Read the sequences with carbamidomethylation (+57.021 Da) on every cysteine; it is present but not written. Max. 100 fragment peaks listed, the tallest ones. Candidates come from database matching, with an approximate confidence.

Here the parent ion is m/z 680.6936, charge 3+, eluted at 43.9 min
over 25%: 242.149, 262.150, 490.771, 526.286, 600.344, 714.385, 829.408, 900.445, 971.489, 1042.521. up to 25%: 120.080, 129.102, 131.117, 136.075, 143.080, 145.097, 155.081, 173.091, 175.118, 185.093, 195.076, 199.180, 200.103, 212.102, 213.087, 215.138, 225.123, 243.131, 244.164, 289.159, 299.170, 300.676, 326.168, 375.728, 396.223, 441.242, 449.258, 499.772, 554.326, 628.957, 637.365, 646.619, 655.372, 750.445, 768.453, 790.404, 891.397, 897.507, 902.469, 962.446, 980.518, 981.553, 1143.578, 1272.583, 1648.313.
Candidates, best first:
1. LQGAAITLETAAADNPTLNR	0.99
Modified residues: none; Intensity explained: 65%; Backbone bonds with an ion: 15 of 19; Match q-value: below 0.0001; Source protein: peptidylprolyl isomerase (cyn-15, Q9U1Q3); Measured neutral mass: 2039.059 Da; Stretches of unproven order: L1-Q2, P16-L18
Marked peaks:
ion	m/z
int(AA)	143.080
int(TA-CO)	145.097
int(TA-H2O)	155.081
int(TA)	173.091
y1	175.118
int(GAA)	200.103
int(NP)	212.102
int(IT)	215.138
b2-NH3	225.123
b2	242.149
int(LE)	243.131
y2	289.159
b3	299.170
y5^2	300.676
b5	441.242
b6	554.326
y5	600.344
b7-H2O	637.365
b7	655.372
y6	714.385
b8-H2O	750.445
b8	768.453
y7	829.408
b9	897.507
y8	900.445
y9	971.489
y10	1042.521
y11	1143.578

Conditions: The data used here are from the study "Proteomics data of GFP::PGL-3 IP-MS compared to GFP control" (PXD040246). The specimen is from Caenorhabditis elegans. The sample: material: embryos; treatment: heat stress (26 °C); extract: GFP-Trap immunoprecipitation. The sample was digested using trypsin. MS2 spectra: HCD, acquired on Orbitrap Exploris 480.